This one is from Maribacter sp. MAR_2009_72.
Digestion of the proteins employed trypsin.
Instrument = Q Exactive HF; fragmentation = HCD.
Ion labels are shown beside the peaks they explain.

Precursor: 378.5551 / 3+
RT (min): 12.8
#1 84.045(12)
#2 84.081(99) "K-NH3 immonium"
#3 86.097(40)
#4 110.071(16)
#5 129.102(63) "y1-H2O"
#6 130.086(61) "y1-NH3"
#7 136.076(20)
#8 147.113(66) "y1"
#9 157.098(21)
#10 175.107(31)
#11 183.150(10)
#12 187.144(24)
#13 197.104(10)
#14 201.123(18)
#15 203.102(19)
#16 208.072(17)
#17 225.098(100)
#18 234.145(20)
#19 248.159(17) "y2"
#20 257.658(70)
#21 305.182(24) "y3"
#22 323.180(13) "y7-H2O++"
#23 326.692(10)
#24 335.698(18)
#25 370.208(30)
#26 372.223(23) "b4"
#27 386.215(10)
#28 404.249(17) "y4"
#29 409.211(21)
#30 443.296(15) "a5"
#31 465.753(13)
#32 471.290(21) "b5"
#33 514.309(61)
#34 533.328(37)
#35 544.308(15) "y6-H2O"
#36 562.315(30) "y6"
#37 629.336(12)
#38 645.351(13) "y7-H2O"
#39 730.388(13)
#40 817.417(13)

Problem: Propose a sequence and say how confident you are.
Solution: {"KVSGVTGTVGTK": "99%"}